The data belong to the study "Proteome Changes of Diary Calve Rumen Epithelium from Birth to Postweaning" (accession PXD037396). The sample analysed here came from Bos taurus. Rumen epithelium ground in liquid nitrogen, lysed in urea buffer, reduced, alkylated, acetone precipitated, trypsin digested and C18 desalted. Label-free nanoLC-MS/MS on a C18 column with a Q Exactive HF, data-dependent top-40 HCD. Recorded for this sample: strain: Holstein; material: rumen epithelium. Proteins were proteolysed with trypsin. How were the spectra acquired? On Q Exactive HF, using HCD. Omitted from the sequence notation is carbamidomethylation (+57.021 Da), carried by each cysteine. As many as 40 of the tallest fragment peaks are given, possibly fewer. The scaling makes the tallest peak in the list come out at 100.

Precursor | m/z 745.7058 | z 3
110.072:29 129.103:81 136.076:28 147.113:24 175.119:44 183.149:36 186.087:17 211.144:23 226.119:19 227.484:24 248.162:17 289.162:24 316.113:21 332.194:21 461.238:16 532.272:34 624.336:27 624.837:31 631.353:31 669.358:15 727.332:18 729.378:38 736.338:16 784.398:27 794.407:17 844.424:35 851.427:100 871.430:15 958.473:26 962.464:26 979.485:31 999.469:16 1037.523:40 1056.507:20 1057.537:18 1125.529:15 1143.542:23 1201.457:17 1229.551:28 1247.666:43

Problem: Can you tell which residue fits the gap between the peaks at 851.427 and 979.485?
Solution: The residue mass of glutamine (Q) is 128.059, which matches the gap of 128.058.

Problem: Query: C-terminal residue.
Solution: Lysine (K)

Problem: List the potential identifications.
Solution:
1. SSRPIQDSQGSLQGYVAEGGAK | 99%

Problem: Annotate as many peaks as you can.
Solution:
y1-H2O: 129.103
imm. Y: 136.076
y1: 147.113
int. PI-CO: 183.149
int. QG: 186.087
int. PI: 211.144
y4: 332.194
y5: 461.238
y6: 532.272
b7: 784.398
y8: 794.407
y9: 851.427
b8: 871.430
y10-NH3: 962.464
y10: 979.485
b10: 1056.507
b11-H2O: 1125.529
b11: 1143.542

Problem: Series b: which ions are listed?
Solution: b7, b8, b10 and b11.